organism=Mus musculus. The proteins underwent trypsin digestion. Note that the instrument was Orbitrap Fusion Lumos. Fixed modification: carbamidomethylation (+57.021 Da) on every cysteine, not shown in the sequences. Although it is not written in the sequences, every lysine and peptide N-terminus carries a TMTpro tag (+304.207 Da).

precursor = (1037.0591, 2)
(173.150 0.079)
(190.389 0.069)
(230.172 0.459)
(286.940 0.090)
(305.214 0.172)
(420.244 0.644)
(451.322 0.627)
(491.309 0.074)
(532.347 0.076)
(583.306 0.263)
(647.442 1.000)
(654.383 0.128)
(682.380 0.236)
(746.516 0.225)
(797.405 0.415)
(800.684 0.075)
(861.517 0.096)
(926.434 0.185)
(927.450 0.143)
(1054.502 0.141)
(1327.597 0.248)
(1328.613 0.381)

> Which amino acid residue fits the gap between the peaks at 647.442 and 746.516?
Gap 99.074: valine (V), residue mass 99.068.

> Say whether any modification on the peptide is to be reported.
No, none to report.

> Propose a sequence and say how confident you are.
DYVDEQTGDVPVK
Estimated confidence: very strong, 99%

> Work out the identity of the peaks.
647.442 y_3
420.244 b_1
451.322 y_1
797.405 b_4
583.306 b_2
1327.597 b_9
682.380 b_3
746.516 y_4
926.434 b_5
305.214 tag ion
1054.502 b_6
654.383 a_3

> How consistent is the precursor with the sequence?
The m/z calculates to 1037.0534, so the error is +5.5 ppm.

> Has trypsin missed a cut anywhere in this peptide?
No.

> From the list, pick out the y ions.
y1, y3 and y4.